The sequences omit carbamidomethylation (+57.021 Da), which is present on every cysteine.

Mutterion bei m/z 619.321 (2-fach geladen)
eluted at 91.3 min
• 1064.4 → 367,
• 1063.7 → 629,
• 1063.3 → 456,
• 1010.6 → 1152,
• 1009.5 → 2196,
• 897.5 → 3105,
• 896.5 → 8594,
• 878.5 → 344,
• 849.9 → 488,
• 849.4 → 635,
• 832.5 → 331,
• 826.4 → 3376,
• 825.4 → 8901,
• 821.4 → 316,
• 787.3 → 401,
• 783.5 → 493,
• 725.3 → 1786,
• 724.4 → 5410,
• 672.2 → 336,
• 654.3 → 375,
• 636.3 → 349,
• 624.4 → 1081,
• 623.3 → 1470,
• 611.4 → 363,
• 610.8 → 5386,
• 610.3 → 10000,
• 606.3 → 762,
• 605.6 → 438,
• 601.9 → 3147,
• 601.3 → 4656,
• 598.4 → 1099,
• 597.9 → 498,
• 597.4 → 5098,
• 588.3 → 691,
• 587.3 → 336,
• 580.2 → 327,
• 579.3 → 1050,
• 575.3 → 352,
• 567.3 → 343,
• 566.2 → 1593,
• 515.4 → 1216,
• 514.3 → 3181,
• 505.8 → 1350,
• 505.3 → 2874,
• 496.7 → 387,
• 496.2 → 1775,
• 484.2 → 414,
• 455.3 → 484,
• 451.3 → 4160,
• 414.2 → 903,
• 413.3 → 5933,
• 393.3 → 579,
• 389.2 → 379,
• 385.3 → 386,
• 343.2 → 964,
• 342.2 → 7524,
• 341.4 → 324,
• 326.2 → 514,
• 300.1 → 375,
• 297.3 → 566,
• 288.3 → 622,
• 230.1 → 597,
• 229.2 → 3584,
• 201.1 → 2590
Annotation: 288.3 is y2 +LR; 451.3 is y3 +Y; 566.2 is y4 +D; 623.3 is y5 +G; 724.4 is y6 +T; 825.4 is y7 +T; 896.5 is y8 +A; 1009.5 is y9 +L; 505.3 is y9²⁺; 229.2 is b2 +DL; 342.2 is b3 +L; 413.3 is b4 +A; 514.3 is b5 +T; 787.3 is b8 +TGD; 1063.7 is b10 +YL; 606.3 is y5-NH3; 878.5 is y8-H2O; 496.2 is b5-H2O; 654.3 is b7-H2O; 201.1 is a2; 385.3 is a4; 587.3 is a6; 610.3 is prec-H2O²⁺; 414.2 is b4 isotope; 515.4 is b5 isotope; 567.3 is y4 isotope; 725.3 is y6 isotope; 826.4 is y7 isotope; 897.5 is y8 isotope; 1010.6 is y9 isotope
Candidate sequences:
- DLLATTGDYLR: 99%
Mods: none | Elemental formula: C54H88N14O19 | Calculated mass: 1236.6350 Da | Share of listed intensity explained: 71% | Bonds covered: 9 of 10 | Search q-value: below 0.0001 | Taxon: Prymnesium parvum

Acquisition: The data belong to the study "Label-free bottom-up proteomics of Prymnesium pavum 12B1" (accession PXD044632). The sample comes from Prymnesium parvum. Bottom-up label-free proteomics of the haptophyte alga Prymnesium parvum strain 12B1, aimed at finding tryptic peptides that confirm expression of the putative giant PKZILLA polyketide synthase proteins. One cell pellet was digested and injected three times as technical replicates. Sample details: strain: 12B1; material: lyophilized cell pellet; extract: tryptic peptides (urea/SDS lysate). enzyme=trypsin. For these measurements the instrument was Orbitrap Fusion and fragmentation was done by CID. MS2 resolution: low (0.5 m/z tolerance).